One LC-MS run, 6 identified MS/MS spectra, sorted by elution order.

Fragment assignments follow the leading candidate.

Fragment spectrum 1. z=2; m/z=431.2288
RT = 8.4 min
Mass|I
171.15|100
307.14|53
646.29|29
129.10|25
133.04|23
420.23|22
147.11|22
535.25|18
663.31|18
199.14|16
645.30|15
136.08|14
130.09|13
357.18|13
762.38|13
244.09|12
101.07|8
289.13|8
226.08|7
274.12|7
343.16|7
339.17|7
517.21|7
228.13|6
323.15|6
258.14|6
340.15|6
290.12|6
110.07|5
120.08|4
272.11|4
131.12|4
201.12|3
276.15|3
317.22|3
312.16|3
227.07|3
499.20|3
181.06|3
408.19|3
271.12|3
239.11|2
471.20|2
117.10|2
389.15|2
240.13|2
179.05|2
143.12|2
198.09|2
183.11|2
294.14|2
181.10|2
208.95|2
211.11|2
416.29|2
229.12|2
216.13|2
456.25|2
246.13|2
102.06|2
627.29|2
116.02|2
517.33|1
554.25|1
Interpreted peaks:
171.15  a2
307.14  y2
646.29  y5-NH3
129.10  y1-H2O
133.04  immonium C(cam)
420.23  y3
147.11  y1
535.25  y4
663.31  y5
199.14  b2
645.30  y5-H2O
130.09  y1-NH3
357.18  QDL internal
762.38  y6
244.09  QD internal
101.07  immonium Q
289.13  y2-H2O
274.12  LC(+57.02) internal
343.16  VQD internal
517.21  QDLC(+57.02) internal
228.13  VQ internal
323.15  y5-H2O++
290.12  y2-NH3
201.12  DL-CO internal
389.15  DLC(+57.02) internal
229.12  DL internal
456.25  VQDL internal
246.13  LC(+57.02)-CO internal
Peptide: VVQDLC(+57.02)K
Chance of being right: 99%
Mass error: +0.5 ppm
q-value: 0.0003

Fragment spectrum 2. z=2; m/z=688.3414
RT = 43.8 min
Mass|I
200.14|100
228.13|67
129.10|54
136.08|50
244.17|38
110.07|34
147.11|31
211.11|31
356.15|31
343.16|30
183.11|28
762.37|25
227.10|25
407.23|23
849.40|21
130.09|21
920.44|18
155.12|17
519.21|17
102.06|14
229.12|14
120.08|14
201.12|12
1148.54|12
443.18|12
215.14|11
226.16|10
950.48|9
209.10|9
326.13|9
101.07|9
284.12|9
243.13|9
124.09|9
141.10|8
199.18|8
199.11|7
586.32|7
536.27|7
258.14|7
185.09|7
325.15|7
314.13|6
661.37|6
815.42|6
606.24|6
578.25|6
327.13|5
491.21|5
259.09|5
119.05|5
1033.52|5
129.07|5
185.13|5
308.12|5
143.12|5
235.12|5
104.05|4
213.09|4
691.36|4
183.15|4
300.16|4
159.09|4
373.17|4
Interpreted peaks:
200.14  a2
228.13  b2
129.10  y1-H2O
136.08  immonium Y
244.17  y2
147.11  y1
211.11  b2-NH3
356.15  PEE internal
343.16  b3
762.37  y6
227.10  PE internal
407.23  y3
849.40  y7
130.09  y1-NH3
920.44  y8
519.21  PEEY internal
102.06  immonium E
229.12  LD internal
201.12  LD-CO internal
1148.54  y10
443.18  SPEE internal
226.16  y2-H2O
326.13  b3-NH3
199.11  PE-CO internal
536.27  y4
185.09  SP internal
325.15  b3-H2O
314.13  SPE internal
259.09  EE internal
1033.52  y9
185.13  LA internal
300.16  DLA internal
373.17  y6-NH3++
Peptide: NLDLASPEEYPK
Chance of being right: 99%
Mass error: +1.1 ppm
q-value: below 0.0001

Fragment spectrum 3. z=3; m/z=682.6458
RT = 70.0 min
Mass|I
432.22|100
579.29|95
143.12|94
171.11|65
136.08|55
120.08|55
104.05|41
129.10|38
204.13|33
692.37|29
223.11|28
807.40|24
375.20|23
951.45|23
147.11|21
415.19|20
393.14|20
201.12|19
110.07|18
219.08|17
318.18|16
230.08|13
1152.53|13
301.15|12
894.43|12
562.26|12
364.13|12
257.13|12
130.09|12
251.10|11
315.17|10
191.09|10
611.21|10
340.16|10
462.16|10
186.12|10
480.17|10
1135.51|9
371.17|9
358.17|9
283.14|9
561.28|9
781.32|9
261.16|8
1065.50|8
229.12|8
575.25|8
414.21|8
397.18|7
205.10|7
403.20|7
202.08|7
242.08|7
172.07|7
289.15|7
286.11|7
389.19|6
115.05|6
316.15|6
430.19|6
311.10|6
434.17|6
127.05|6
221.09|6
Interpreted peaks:
432.22  y5
579.29  y6
143.12  a2
171.11  b2
136.08  immonium Y
120.08  immonium F
104.05  immonium M
129.10  y1-H2O
204.13  y2
692.37  y7
223.11  SY-CO internal
807.40  y8
375.20  y4
951.45  y10
147.11  y1
415.19  y5-NH3
393.14  YGGD internal
201.12  LS internal
219.08  MS internal
318.18  y3
230.08  GGD internal
1152.53  y12
301.15  y3-NH3
894.43  y9
562.26  y6-NH3
130.09  y1-NH3
251.10  SY internal
315.17  LSN internal
191.09  MS-CO internal
186.12  y2-H2O
1135.51  y12-NH3
371.17  b4-H2O
358.17  y4-NH3
781.32  b8
261.16  LF internal
1065.50  y11
229.12  DL internal
205.10  FG internal
202.08  SN internal
172.07  NG internal
286.11  GGNG internal
389.19  b4
115.05  GG internal
316.15  DLS internal
430.19  DLSN internal
221.09  YG internal
Peptide: AVMSYGGDLSNGSDLFGGNGK
Chance of being right: 99%
Mass error: -0.2 ppm
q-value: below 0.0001

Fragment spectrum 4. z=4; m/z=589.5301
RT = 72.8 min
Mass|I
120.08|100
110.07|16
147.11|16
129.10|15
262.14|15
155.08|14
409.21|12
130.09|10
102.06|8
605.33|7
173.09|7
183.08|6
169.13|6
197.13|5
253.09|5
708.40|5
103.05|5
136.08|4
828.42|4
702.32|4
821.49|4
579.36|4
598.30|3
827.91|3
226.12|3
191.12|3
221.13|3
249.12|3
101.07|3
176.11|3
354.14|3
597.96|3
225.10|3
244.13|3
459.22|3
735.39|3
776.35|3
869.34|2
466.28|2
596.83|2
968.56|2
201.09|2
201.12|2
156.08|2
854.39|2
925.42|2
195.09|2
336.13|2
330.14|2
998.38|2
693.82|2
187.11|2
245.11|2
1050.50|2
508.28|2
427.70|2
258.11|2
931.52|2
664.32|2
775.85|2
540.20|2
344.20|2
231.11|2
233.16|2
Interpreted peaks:
120.08  immonium F
110.07  immonium H
147.11  y1
129.10  y1-H2O
262.14  y2
409.21  y3
130.09  y1-NH3
102.06  a1
605.33  y5
173.09  a2
183.08  b2-H2O
169.13  PV-CO internal
197.13  PV internal
253.09  DH internal
828.42  y15++ iso1
598.30  y16+++ iso1
827.91  y15++
221.13  FT-CO internal
249.12  FT internal
354.14  TDH internal
597.96  y16+++
225.10  DH-CO internal
244.13  y2-H2O
459.22  PVFD internal
869.34  b8-H2O
596.83  y11++
201.09  b2
195.09  HG internal
336.13  TDH-H2O internal
330.14  b3-H2O
998.38  b9-H2O
245.11  y2-NH3
508.28  y4
344.20  VFP internal
231.11  FT-H2O internal
Peptide: EAFTDHGEEFAGRGVFPVFDK
Chance of being right: 90%
Mass error: -2.3 ppm
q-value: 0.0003

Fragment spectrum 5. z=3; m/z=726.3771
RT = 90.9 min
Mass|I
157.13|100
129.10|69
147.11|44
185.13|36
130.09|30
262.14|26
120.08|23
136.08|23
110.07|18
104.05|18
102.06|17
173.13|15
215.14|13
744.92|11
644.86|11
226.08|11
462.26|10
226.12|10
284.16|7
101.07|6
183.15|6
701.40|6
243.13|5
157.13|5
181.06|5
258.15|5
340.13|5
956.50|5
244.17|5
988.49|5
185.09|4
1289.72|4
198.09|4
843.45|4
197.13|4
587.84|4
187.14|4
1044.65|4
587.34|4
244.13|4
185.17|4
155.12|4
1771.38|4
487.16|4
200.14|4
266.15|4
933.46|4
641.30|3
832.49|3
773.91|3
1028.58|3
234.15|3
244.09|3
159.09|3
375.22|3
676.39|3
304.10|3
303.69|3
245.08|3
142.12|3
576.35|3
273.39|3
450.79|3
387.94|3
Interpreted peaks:
157.13  a2
129.10  y1-H2O
147.11  y1
185.13  b2
130.09  y1-NH3
262.14  y2
104.05  immonium M
102.06  immonium E
215.14  LT internal
744.92  y13++
644.86  y11++
226.08  EN-H2O internal
462.26  y4
701.40  y12++
243.13  LE internal
988.49  y17-NH3++
197.13  LT-H2O internal
587.84  y10++ iso1
187.14  LT-CO internal
1044.65  y9
587.34  y10++
244.13  y2-H2O
832.49  y7
244.09  EN internal
375.22  y3
676.39  y6
245.08  DE internal
Peptide: ALENNM(+15.99)SLDEIVRLTSIDK
Chance of being right: 99%
Mass error: +2.3 ppm
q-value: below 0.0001

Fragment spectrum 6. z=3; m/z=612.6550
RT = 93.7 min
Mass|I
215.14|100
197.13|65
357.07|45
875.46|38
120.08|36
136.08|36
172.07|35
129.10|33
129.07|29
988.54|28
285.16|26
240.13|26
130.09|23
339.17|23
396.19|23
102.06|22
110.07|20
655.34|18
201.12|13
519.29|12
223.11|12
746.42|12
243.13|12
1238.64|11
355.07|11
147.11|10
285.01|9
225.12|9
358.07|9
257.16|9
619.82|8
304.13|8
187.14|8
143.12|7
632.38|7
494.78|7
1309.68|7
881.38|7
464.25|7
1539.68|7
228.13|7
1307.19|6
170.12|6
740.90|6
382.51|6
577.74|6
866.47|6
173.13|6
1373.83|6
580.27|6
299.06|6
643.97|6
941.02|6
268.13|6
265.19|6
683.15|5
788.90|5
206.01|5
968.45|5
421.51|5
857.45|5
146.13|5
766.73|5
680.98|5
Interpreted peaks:
215.14  a2
875.46  y7
136.08  immonium Y
172.07  NG internal
129.10  y1-H2O
988.54  y8
285.16  ING internal
130.09  y1-NH3
339.17  b3-H2O
396.19  b4-H2O
102.06  a1
655.34  y11++
201.12  LS internal
519.29  y4
746.42  y6
243.13  b2
1238.64  y10
147.11  y1
225.12  b2-H2O
619.82  y10++
632.38  y5
494.78  y8++
1309.68  y11
228.13  IN internal
173.13  LS-CO internal
788.90  y14-NH3++
857.45  y7-H2O
Peptide: EINGLASYLENLSREK
Chance of being right: 99%
Mass error: +0.4 ppm
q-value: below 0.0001

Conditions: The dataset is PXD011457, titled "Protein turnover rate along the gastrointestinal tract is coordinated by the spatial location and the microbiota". The biological source of the sample is Mus musculus. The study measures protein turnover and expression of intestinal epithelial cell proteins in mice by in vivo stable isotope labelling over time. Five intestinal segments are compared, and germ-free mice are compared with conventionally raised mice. Conditions of this sample: fraction: SAX fraction pH 3. For digestion, trypsin was used. Fragmentation used: HCD.